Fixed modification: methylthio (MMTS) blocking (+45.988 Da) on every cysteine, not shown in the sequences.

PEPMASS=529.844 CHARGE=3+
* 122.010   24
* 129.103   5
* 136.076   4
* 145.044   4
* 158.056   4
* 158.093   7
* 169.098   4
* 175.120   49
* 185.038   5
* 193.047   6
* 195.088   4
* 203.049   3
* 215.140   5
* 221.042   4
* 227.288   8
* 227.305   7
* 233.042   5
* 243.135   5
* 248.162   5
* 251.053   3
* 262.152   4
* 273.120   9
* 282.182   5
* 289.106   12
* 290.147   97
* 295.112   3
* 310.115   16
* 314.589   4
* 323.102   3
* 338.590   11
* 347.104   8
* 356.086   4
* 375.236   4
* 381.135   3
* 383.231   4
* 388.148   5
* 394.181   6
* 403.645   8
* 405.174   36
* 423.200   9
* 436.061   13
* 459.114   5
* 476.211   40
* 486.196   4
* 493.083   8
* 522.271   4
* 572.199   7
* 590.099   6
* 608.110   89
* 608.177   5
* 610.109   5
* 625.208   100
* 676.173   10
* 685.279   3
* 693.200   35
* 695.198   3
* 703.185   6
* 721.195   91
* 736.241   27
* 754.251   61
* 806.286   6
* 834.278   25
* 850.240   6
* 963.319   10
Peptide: CCHGDLLECADDR
How sure: 0.99
PTMs: only the fixed ones; Chemical formula: C58H94N18O22S6; Calculated mass: 1586.5114 Da; Intensity explained: 82%; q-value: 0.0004; Stretches of unproven order: C1-H3
Peak identities: a1 at 122.010 | y1-NH3 at 158.093 | y1 at 175.120 | int(CA-CO) at 193.047 | int(HG) at 195.088 | int(LE-CO) at 215.140 | int(CA) at 221.042 | int(LE) at 243.135 | y2-NH3 at 273.120 | y2 at 290.147 | int(HGD) at 310.115 | y3-NH3 at 388.148 | y3 at 405.174 | int(HGDL) at 423.200 | b3 at 436.061 | int(CHGD) at 459.114 | y4 at 476.211 | b4 at 493.083 | b5-H2O at 590.099 | b5 at 608.110 | y5-NH3 at 608.177 | y5 at 625.208 | a6 at 693.200 | b6-H2O at 703.185 | b6 at 721.195 | y6-H2O at 736.241 | y6 at 754.251 | a7 at 806.286 | b7 at 834.278 | b8 at 963.319

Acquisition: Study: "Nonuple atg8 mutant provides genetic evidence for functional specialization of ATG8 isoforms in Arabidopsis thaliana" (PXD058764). The specimen is from Arabidopsis thaliana. The study tests whether the nine ATG8 isoforms of Arabidopsis thaliana have specialised functions, using a nonuple atg8 mutant complemented with single isoforms. Proximity labelling proteomics (TurboID fused to ATG8A or ATG8H, with TurboID alone as control) in seedlings under nitrogen starvation or control medium identifies isoform-specific interactors. Conditions of this sample: strain: Col-0; material: seedlings, 7-day-old; extract: streptavidin pull-down of biotinylated proteins, on-bead trypsin digest. Cleaved with trypsin. For these measurements the instrument was Orbitrap Exploris 480 and fragmentation was done by HCD.